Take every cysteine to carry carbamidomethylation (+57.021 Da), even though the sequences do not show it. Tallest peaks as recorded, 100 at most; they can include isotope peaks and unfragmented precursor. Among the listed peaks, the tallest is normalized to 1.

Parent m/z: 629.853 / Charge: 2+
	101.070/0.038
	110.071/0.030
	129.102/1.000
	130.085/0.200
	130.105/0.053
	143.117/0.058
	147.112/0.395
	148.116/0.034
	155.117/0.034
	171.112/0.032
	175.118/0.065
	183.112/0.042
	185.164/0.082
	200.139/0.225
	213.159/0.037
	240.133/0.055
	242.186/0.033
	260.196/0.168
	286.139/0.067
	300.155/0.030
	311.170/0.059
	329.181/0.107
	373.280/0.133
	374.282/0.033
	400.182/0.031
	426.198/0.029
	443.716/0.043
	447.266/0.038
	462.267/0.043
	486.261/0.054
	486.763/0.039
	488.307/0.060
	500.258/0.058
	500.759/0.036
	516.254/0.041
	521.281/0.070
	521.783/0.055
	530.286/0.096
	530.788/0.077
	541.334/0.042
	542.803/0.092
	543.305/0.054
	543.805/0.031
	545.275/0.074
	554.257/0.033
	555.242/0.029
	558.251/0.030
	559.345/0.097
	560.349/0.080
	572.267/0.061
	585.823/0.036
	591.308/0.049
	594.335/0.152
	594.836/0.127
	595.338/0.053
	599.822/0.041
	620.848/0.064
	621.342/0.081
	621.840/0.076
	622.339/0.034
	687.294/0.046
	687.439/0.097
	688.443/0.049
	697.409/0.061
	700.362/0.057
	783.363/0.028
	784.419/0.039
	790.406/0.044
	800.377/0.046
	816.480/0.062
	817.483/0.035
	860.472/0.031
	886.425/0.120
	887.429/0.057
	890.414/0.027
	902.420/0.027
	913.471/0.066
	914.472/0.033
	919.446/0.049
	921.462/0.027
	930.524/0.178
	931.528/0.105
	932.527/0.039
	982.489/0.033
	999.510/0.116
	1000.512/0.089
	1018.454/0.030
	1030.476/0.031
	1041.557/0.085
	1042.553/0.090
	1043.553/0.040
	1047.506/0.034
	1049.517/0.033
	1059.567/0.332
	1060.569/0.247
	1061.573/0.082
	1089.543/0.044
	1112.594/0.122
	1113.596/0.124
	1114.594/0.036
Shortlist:
#1 AKENEKADLLK | confident
Explained intensity: 76%
Bonds covered: 10 of 10
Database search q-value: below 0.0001
Protein's organism: Prevotella intermedia
Matched peaks: 129.102 -> y1-H2O; 130.085 -> y1-NH3; 130.105 -> y1-H2O 13C; 147.112 -> y1; 148.116 -> y1 13C; 183.112 -> b2-NH3; 200.139 -> b2; 242.186 -> y2-H2O; 260.196 -> y2; 300.155 -> int ADL; 311.170 -> b3-H2O; 329.181 -> b3; 373.280 -> y3; 374.282 -> y3 13C; 426.198 -> b4-NH3; 443.716 -> b8++; 488.307 -> y4; 500.258 -> b9++; 500.759 -> b9++ 13C; 521.281 -> y9-H2O++; 521.783 -> y9-H2O++ 13C; 530.286 -> y9++; 530.788 -> y9++ 13C; 541.334 -> y5-H2O; 554.257 -> b5-H2O; 555.242 -> b5-NH3; 559.345 -> y5; 572.267 -> b5; 585.823 -> y10-NH3++; 594.335 -> y10++; 594.836 -> y10++ 13C; 595.338 -> y10++ 13C2; 620.848 -> precursor-H2O++; 621.342 -> precursor-NH3++; 621.840 -> precursor-NH3++ 13C; 622.339 -> precursor-NH3++ 13C2; 687.439 -> y6; 688.443 -> y6 13C; 700.362 -> b6; 816.480 -> y7; 817.483 -> y7 13C; 886.425 -> b8; 887.429 -> b8 13C; 930.524 -> y8; 931.528 -> y8 13C; 932.527 -> y8 13C2; 982.489 -> b9-NH3; 999.510 -> b9; 1000.512 -> b9 13C; 1041.557 -> y9-H2O; 1042.553 -> y9-H2O 13C; 1043.553 -> y9-H2O 13C2; 1059.567 -> y9; 1060.569 -> y9 13C; 1061.573 -> y9 13C2; 1112.594 -> b10; 1113.596 -> b10 13C; 1114.594 -> b10 13C2

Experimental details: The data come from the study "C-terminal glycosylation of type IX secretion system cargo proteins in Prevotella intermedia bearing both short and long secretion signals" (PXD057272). The sample was obtained from Prevotella intermedia ATCC 25611 = DSM 20706. Recorded for this sample: strain: ATCC 25611; medium: brain-heart infusion and tryptic soy broth with hemin, vitamin K and cysteine; time: 24 h growth. The protein sample was treated with trypsin for digestion. Data were collected on Orbitrap Fusion Lumos.